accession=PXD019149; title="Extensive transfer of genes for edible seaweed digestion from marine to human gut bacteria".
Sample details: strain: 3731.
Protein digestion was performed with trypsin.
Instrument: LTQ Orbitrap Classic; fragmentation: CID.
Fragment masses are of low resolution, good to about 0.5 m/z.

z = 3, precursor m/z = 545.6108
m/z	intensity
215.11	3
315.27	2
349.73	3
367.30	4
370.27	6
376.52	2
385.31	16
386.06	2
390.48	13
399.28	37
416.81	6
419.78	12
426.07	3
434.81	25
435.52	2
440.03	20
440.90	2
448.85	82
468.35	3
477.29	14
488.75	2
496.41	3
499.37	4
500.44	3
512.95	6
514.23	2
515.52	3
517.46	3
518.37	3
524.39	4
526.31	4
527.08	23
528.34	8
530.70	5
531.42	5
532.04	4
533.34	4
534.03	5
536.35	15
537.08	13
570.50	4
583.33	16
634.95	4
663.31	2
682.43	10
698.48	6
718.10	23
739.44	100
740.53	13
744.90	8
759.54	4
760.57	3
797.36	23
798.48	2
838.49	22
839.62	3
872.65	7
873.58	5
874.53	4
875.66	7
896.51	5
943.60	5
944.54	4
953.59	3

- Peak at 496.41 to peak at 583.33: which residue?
  With a residue mass of 87.03, serine (S) matches the gap of 86.92.

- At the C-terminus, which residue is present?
  Lysine (K).

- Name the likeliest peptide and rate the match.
    SLVHNM(+15.99)VVGVSEGYK (99%)

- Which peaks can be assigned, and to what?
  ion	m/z
y3	367.30
y7²⁺	370.27
b7-H2O²⁺	390.48
b7²⁺	399.28
y8²⁺	419.78
b8-H2O²⁺ or y12-H2O³⁺	440.03
b8²⁺	448.85
b9²⁺	477.29
y4	496.41
b10²⁺	527.08
b5-H2O	533.34
b11²⁺	570.50
y5	583.33
b12²⁺	634.95
y6	682.43
b6	698.48
y13²⁺	718.10
y7	739.44
y7 iso1	740.53
b14²⁺	744.90
b7	797.36
b7 iso1	798.48
y8	838.49
y8 iso1	839.62
b8	896.51
b9	953.59

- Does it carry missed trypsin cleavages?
  Zero.

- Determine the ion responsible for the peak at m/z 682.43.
  m/z 682.43 is labelled y6, which refers to the last 6 residues (VSEGYK), charge 1+.